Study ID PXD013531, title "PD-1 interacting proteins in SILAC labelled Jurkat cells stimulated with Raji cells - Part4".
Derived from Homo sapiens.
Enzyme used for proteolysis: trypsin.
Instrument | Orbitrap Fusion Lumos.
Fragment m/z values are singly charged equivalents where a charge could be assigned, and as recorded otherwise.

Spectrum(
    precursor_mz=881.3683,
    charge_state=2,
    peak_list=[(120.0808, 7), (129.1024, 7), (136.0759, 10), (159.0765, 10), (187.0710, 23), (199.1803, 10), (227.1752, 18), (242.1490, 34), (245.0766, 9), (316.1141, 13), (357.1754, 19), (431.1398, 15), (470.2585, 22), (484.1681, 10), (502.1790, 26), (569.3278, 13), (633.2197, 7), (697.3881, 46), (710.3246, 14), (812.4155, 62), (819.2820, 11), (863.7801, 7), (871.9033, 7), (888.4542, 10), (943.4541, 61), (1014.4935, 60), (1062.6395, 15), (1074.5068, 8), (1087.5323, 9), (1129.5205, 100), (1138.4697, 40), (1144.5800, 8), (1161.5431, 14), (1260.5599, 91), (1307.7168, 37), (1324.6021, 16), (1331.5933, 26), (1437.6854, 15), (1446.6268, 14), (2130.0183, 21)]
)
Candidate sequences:
* DAEDAMDAMDGAVLDGR[+10.0083] | 99%
PTMs: a heavy SILAC label on R17; Elemental formula: C62[13C]6H110N16[15N]4O30S2; Calculated monoisotopic mass: 1760.7221 Da; Share of listed intensity explained: 71%; Backbone bonds with an ion: 13 of 16; Precursor neutral mass: 1760.722 Da
Ions assigned:
- a(2), 159.0765
- b(2), 187.0710
- y(2), 242.1490
- ED internal, 245.0766
- b(3), 316.1141
- y(3), 357.1754
- b(4), 431.1398
- y(4), 470.2585
- b(5)-H2O, 484.1681
- b(5), 502.1790
- y(5), 569.3278
- b(6), 633.2197
- y(7), 697.3881
- y(8), 812.4155
- b(8), 819.2820
- y(9), 943.4541
- y(10), 1014.4935
- y(11), 1129.5205
- y(12), 1260.5599
- y(13), 1331.5933
- y(14), 1446.6268